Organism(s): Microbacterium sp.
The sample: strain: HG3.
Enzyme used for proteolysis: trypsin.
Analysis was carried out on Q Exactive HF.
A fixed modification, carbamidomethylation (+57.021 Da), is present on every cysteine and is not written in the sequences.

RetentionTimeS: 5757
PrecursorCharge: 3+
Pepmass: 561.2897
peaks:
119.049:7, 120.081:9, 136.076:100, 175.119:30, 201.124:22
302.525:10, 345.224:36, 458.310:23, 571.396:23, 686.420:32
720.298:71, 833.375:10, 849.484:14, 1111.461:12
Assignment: GREFDDIYDLIGIR (prob. 0.99)
Monoisotopic mass: 1680.8471 Da
Intensity explained: 90%
Bonds covered: 7 of 13
Observed mass: 1680.847 Da
Order not shown by the fragments: G1-D6, G12-I13
Assignments: imm F (120.081), imm Y (136.076), y(1) (175.119), y(3) (345.224), y(4) (458.310), y(5) (571.396), y(6) (686.420), b(6) (720.298), b(7) (833.375), y(7) (849.484), b(9) (1111.461)